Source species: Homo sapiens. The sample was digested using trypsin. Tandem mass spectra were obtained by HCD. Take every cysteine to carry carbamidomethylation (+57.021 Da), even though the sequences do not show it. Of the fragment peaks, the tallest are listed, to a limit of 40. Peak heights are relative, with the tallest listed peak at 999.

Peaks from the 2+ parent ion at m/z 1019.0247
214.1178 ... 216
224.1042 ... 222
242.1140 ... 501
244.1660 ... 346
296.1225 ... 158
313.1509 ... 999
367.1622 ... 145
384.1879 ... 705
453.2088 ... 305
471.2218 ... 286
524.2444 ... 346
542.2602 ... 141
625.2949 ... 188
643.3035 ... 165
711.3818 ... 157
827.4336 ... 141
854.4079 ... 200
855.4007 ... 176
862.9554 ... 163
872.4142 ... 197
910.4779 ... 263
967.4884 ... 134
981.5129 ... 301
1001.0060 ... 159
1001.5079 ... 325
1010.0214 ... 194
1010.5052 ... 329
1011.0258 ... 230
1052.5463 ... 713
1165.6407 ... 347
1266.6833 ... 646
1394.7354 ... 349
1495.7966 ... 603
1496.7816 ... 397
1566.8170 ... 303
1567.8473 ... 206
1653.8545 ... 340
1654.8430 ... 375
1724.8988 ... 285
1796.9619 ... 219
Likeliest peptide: (ac)-QAAASATQTIAAAQHAASTPK
Conf.: near certain
PTMs: acetylation on the N-terminus | Monoisotopic mass: 2036.0287 Da | Precursor error: +3.0 ppm | Share of listed intensity explained: 83% | Bond coverage: 13 of 20 | Protein match: Talin-1 (TLN1, Q9Y490) | Protein positions: 923-943 | Species: Homo sapiens
Identified fragments:
214.1178 a2
224.1042 b2-18
242.1140 b2
244.1660 y2
296.1225 b3-17
313.1509 b3
367.1622 b4-17
384.1879 b4
453.2088 b5-18
471.2218 b5
524.2444 b6-18
542.2602 b6
625.2949 b7-18
643.3035 b7
711.3818 y7
827.4336 y17^2+
854.4079 b9-18
862.9554 y18^2+
872.4142 b9
910.4779 y9
967.4884 b10-18
981.5129 y10
1010.0214 p-18^2+
1010.5052 p-17^2+
1052.5463 y11
1165.6407 y12
1266.6833 y13
1394.7354 y14
1495.7966 y15
1566.8170 y16
1653.8545 y17
1724.8988 y18